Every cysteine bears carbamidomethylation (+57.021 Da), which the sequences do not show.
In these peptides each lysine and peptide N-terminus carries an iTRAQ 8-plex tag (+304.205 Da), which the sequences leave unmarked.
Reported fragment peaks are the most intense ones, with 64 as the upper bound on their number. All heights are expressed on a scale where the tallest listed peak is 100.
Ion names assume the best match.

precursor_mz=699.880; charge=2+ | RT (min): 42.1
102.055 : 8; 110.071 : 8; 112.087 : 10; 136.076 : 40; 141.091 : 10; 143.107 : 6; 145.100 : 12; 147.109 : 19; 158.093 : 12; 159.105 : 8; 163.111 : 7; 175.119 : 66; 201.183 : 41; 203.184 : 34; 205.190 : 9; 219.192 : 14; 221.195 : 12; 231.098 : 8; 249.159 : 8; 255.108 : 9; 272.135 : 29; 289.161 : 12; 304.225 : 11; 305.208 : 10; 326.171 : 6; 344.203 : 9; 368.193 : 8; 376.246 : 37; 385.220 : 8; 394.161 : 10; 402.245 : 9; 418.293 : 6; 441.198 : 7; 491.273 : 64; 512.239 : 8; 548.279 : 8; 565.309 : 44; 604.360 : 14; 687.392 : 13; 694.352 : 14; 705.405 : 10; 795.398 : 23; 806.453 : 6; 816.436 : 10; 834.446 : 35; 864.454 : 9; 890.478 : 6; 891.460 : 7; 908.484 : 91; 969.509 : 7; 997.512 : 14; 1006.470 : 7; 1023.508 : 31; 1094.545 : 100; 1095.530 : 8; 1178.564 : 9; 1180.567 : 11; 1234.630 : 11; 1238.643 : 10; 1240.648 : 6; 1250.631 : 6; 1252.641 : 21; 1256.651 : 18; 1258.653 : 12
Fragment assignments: 102.055 = immonium E, 112.087 = immonium R-NH3, 136.076 = immonium Y, 158.093 = y1-NH3, 175.119 = y1, 231.098 = internal TE, 272.135 = y2-NH3, 289.161 = y2, 376.246 = b1, 385.220 = y3-NH3, 394.161 = internal TEY, 402.245 = y3, 491.273 = b2, 548.279 = y4-NH3, 565.309 = y4, 604.360 = b3, 687.392 = b4-H2O, 694.352 = y5, 705.405 = b4, 795.398 = y6, 806.453 = a5, 816.436 = b5-H2O, 834.446 = b5, 890.478 = y7-H2O, 891.460 = y7-NH3, 908.484 = y7, 997.512 = b6, 1023.508 = y8
Top candidate: ADLTEYLNR 0.99
PTMs: only the fixed ones | Monoisotopic mass: 1397.7457 Da | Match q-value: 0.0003 | Protein match: Cytochrome b-c1 complex subunit 1, mitochondrial (UQCRC1, A0A452EQ11) | Residues: 214-222 | Taxon: Capra hircus | Residues the ladder does not order: none

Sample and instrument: The sample analysed here came from Capra hircus. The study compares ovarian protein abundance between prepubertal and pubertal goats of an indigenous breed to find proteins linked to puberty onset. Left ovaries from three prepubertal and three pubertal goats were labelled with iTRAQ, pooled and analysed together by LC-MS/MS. Sample conditions: strain: Anhui white goat; material: ovary; itraq mix: prepubertal and pubertal ovaries. Digested with trypsin. Which instrument? Q Exactive HF.